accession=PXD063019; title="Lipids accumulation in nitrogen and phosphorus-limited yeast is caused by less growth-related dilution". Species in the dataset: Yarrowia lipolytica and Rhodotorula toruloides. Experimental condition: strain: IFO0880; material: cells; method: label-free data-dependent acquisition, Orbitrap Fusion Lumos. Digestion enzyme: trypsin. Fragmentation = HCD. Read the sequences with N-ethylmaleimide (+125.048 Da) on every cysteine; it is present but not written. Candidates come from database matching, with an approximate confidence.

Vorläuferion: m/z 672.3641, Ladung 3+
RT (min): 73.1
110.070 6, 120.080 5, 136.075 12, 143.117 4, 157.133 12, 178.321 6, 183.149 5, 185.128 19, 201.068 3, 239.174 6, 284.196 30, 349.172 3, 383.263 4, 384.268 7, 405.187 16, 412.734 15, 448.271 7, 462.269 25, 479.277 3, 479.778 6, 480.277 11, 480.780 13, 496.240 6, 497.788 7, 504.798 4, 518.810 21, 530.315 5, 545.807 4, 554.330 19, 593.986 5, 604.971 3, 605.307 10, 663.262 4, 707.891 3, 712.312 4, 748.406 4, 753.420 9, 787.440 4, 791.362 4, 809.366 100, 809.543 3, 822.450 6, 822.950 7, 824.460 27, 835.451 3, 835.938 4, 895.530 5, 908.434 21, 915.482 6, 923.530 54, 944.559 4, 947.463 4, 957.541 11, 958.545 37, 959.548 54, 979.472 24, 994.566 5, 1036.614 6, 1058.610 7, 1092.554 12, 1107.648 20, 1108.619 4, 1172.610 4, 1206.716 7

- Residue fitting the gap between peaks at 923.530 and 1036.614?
  The step is 113.084; leucine or isoleucine (L/I) has residue mass 113.084 and matches it.

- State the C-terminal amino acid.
  Lysine [K].

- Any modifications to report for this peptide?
  The answer is no.

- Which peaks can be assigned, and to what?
  m/z 120.080: immonium F
m/z 143.117: a2
m/z 157.133: int LA-28
m/z 185.128: int LA
m/z 284.196: int AVL
m/z 349.172: y3
m/z 383.263: int VLAV
m/z 405.187: y7^2
m/z 412.734: b8^2
m/z 462.269: b9^2
m/z 496.240: y4
m/z 518.810: b10^2
m/z 554.330: b11^2
m/z 663.262: int PTDFSD
m/z 712.312: y6
m/z 753.420: b7
m/z 791.362: y7-18
m/z 809.366: y7
m/z 824.460: b8
m/z 835.938: y16-18^2
m/z 895.530: a9
m/z 908.434: y8
m/z 923.530: b9
m/z 979.472: y9
m/z 1036.614: b10
m/z 1092.554: y10
m/z 1107.648: b11
m/z 1206.716: b12

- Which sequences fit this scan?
  LGRPITDAVLAVPTDFSDK
Certainty: almost certain

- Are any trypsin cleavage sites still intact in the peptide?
  No site was missed.